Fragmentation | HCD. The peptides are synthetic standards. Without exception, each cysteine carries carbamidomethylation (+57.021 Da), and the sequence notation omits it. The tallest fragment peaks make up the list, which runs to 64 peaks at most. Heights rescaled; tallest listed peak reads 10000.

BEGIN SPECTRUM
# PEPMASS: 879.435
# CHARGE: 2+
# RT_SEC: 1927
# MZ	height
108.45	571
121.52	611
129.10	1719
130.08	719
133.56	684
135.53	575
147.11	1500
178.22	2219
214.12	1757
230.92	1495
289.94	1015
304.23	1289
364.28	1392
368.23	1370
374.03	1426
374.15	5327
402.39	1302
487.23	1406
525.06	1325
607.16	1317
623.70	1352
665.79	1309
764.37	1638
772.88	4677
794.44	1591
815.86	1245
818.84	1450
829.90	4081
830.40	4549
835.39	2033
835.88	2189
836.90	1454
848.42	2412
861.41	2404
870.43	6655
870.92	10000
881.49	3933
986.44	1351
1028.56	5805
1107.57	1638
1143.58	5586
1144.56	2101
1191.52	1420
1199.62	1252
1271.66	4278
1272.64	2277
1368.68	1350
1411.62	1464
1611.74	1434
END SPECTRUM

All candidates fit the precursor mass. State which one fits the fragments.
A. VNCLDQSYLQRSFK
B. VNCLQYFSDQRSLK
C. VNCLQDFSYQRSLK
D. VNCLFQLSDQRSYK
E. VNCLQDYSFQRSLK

C, peptide VNCLQDFSYQRSLK.

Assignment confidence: 99%
Identified fragments:
y1-H2O: 129.10
y1-NH3: 130.08
y1: 147.11
b2: 214.12
b3: 374.15
b4: 487.23
y12-NH3^2: 764.37
y12^2: 772.88
y6: 794.44
y13^2: 829.90
y13^2+i: 830.40
p-H2O^2: 870.43
p-NH3^2: 870.92
y7: 881.49
y8: 1028.56
y9: 1143.58
y10: 1271.66
b11: 1411.62
b13: 1611.74